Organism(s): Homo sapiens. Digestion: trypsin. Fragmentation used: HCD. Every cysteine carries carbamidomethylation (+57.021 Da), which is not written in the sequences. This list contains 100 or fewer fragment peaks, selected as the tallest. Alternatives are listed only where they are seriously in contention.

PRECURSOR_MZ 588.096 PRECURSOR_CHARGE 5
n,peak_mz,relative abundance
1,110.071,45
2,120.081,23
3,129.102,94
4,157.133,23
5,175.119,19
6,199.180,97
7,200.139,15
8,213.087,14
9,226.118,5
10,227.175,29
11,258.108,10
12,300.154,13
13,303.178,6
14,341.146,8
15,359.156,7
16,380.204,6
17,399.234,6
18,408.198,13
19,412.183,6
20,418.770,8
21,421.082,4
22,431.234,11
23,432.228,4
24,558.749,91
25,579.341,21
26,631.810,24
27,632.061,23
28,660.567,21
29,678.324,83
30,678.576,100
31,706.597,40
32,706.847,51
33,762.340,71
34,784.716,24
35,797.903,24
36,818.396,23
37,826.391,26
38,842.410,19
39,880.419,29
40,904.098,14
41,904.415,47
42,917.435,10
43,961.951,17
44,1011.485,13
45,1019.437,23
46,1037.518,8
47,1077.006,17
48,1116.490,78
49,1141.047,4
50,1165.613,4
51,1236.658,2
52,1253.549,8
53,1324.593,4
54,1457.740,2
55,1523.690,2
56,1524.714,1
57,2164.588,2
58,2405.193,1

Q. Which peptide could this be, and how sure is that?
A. ILADATAKMVEAAKGAAAHPDSEEQQQR (near certain)

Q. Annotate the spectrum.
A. imm H = 110.071, y(1) = 175.119, a(2) = 199.180, internal AK = 200.139, internal PD = 213.087, b(2) = 227.175, internal EQ = 258.108, internal LAD = 300.154, y(2) = 303.178, internal ADAT = 359.156, y(3) = 431.234, internal TAKM = 432.228, y(9)(2+) = 558.749, y(14)(2+) = 762.340, y(22)(3+) = 784.716, y(23)(3+) = 818.396, y(15)(2+) = 826.391, y(25)(3+) = 880.419, y(26)(3+) = 904.098, y(7) = 904.415, y(18)(2+) = 961.951, y(19)(2+) = 1011.485, y(8) = 1019.437, y(20)(2+) = 1077.006, y(9) = 1116.490, y(21)(2+) = 1141.047, y(10) = 1253.549, y(11) = 1324.593, y(14) = 1523.690

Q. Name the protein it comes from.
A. Talin-1 (TLN1, Q9Y490), residues 862 to 889.

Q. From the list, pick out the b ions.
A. b2.